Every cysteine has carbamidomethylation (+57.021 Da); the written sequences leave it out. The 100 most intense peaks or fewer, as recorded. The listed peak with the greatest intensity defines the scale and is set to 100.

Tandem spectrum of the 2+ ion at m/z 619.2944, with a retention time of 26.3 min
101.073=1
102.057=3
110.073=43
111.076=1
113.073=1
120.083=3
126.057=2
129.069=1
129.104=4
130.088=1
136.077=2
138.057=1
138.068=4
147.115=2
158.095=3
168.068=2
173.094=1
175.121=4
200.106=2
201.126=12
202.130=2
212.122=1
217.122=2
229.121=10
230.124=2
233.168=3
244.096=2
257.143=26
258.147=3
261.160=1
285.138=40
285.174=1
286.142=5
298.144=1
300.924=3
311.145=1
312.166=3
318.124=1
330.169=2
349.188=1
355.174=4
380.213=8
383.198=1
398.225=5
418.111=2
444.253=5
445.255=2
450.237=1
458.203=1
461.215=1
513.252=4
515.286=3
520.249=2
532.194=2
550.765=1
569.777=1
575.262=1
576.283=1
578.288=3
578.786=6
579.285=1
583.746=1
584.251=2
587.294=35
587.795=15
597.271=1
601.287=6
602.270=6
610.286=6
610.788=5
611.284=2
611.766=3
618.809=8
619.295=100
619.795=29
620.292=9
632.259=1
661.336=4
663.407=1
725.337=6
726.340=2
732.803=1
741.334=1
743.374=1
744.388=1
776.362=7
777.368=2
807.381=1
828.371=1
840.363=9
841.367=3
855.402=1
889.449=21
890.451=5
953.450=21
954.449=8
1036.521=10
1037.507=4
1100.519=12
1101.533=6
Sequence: HFIDQM[Oxidation]TSSR
Assignment confidence: 0.99
Modifications: oxidation on M6; Molecular formula: C51H80N16O18S; Monoisotopic mass: 1236.5557 Da; Mass error: +15.0 ppm; Matched intensity: 79%; Bond coverage: 8 of 9; Protein match: Oligopeptidase F (pepF, A0AAW9K0X3); Protein positions: 141-150; Order not shown by the fragments: none
Assigned peaks: 101.073 (imm Q) | 110.073 (imm H) | 111.076 (imm H 13C) | 120.083 (imm F) | 158.095 (y1-NH3) | 175.121 (y1) | 201.126 (int. ID-CO) | 202.130 (int. ID-CO 13C) | 229.121 (int. ID) | 230.124 (int. ID 13C) | 244.096 (int. DQ) | 257.143 (a2) | 258.147 (a2 13C) | 285.138 (b2) | 286.142 (b2 13C) | 349.188 (y3) | 380.213 (b3-H2O) | 398.225 (b3) | 450.237 (y4) | 513.252 (b4) | 550.765 (y9++) | 587.294 (p-CH4SO++) | 587.795 (p-CH4SO++ 13C) | 597.271 (y5) | 610.286 (p-H2O++) | 610.788 (p-H2O++ 13C) | 611.284 (p-H2O++ 13C2) | 619.295 (p++) | 619.795 (p++ 13C) | 620.292 (p++ 13C2) | 661.336 (y6-CH4SO) | 725.337 (y6) | 726.340 (y6 13C) | 776.362 (y7-CH4SO) | 777.368 (y7-CH4SO 13C) | 840.363 (y7) | 841.367 (y7 13C) | 889.449 (y8-CH4SO) | 890.451 (y8-CH4SO 13C) | 953.450 (y8) | 954.449 (y8 13C) | 1036.521 (y9-CH4SO) | 1100.519 (y9)

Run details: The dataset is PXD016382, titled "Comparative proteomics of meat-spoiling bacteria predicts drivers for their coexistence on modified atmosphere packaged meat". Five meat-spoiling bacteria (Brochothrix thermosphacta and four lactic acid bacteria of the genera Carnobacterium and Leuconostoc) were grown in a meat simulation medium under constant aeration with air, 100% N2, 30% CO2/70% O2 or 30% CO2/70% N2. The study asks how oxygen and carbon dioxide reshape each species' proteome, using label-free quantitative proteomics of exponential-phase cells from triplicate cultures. The sample: material: bacterial cells; medium: meat simulation medium; time: exponential growth phase. The sample was digested using trypsin. MS2 spectra: HCD, acquired on Q Exactive HF-X.